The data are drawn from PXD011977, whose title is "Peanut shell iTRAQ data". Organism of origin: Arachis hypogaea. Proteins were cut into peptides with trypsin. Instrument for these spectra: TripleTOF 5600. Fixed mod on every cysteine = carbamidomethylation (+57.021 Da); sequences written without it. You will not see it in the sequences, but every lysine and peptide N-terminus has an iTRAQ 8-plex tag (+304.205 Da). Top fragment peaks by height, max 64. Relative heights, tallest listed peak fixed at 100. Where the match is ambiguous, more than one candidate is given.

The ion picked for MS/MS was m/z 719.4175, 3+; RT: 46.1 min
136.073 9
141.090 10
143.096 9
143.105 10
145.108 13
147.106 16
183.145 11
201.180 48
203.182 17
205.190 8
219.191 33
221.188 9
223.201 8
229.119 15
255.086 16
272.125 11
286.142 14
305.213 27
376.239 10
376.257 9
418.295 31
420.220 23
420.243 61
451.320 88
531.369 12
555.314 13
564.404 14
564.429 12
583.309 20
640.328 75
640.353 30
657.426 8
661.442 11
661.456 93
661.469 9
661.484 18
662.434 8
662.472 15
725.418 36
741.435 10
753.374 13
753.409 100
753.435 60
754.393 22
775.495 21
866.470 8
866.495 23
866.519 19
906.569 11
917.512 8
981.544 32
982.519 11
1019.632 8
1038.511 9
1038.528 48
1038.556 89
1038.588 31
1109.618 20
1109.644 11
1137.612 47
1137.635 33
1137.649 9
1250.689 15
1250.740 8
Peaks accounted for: 451.32: y(1); 564.40: y(2); 661.46: y(3); 775.50: y(4); 1019.63: y(6); 420.24: b(1); 583.31: b(2); 640.33: b(3); 753.41: b(4); 866.50: b(5); 1038.53: b(7); 1137.61: b(8); 1250.69: b(9); 555.31: a(2); 725.42: a(4); 1109.62: a(8); 229.12: int(ID); 272.13: int(DGV); 286.14: int(IDG); 305.21: intact tag
ID: DYGLIDGVIMNPLK 50%; or DYGLLDGVIMNPLK 50%
I/L variants: identical fragment masses.
Observed mass: 2155.231 Da